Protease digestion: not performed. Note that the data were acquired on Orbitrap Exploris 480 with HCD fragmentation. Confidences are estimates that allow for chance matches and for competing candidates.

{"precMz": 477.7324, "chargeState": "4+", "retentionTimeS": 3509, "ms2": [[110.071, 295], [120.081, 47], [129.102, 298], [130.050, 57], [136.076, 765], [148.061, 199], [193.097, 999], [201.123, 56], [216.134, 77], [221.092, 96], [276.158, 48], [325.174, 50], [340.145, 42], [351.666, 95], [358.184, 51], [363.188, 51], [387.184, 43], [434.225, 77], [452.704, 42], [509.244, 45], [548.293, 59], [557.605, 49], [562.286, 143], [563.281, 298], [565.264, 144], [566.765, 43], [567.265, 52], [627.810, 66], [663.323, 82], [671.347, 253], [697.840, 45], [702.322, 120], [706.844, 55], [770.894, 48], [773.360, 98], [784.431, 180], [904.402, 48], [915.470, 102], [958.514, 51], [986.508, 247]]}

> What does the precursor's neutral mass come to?
The neutral mass is 1906.900 Da, from (m/z − 1.00728) × 4.

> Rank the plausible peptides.
GYSNRVVDLMAHMASKE [0.99]

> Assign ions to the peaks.
148.061,y1
276.158,y2
363.188,y3
434.225,y4
565.264,y5
702.322,y6
351.666,y6^2
773.360,y7
387.184,y7^2
904.402,y8
452.704,y8^2
509.244,y9^2
566.765,y10^2
563.281,y15^3
221.092,b2
130.050,y1-H2O
986.508,b9-H2O
663.323,b12-H2O^2
193.097,a2
216.134,SK internal
340.145,MAH internal
358.184,SNR internal
110.071,H immonium
136.076,Y immonium
567.265,y10^2 13C